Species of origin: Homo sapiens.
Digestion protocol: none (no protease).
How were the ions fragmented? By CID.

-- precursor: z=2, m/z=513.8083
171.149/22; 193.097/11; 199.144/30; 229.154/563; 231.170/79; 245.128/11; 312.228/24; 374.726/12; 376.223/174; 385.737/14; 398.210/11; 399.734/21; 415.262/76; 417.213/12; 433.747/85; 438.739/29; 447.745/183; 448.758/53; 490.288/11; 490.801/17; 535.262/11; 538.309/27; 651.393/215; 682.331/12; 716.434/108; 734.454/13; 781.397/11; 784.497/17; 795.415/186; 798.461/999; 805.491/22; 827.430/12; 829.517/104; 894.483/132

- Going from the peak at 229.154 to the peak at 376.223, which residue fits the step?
  Measured gap 147.069 versus residue mass 147.068: a match to phenylalanine (F).

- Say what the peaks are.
  b7 (798.461); y2 (229.154); b6 (651.393); y3 (376.223); y6 (716.434); b5 (538.309); b7^2 (399.734); int FP (245.128)

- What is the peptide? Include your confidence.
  {"GPRQVLFPL": "98%"}

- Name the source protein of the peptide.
  Protocadherin gamma-B6 (PCDHGB6, Q9Y5F9), residues 12 to 20; it is shared, with other genes numbering 1.

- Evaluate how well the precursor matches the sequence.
  With a calculated m/z of 513.8084, the error comes to -0.1 ppm.

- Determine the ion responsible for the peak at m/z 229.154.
  Peak at m/z 229.154, assigned y2: the last 2 residues (PL), charge 1+.

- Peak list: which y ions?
  y2, y3 and y6.